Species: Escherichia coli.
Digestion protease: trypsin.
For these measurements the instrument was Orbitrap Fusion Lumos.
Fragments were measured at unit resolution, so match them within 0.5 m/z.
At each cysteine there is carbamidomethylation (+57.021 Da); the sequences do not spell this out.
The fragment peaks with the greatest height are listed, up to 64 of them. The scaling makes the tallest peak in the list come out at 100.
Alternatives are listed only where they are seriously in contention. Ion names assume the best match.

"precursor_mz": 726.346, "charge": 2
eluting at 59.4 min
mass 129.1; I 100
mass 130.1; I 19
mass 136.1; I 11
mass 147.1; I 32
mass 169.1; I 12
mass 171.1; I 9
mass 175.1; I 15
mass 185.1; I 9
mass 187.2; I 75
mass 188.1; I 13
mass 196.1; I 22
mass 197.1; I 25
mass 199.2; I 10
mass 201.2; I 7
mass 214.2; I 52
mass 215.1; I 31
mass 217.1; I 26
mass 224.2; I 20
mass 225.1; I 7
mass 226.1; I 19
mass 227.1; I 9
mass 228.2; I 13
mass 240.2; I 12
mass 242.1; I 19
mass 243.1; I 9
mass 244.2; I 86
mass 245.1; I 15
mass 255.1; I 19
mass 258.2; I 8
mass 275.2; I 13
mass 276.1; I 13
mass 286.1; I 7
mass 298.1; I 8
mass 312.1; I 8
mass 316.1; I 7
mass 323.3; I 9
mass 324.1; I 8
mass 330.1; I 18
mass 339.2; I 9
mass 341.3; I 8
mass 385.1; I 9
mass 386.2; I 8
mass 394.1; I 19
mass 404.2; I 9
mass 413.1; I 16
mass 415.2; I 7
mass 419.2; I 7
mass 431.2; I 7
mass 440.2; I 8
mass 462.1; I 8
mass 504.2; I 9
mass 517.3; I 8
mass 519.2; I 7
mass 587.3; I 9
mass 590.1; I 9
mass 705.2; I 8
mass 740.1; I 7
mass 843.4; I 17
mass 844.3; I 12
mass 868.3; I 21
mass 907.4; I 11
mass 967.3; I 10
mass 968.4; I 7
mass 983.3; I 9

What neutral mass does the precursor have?
It is 1450.677 Da, since (m/z − 1.00728) × 2 gives that value.

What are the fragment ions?
y1 147.1
y2 244.2
y4 519.2
y5 590.1
y6 705.2
y8 983.3
b2 242.1
b3 341.3
y1-18 129.1
y2-18 226.1
b2-18 224.2
b3-18 323.3
a2 214.2
imm(Y) 136.1

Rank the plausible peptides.
QIVKYDDACDPK
Confidence: 0.98

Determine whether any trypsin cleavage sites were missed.
1 skipped, after K4.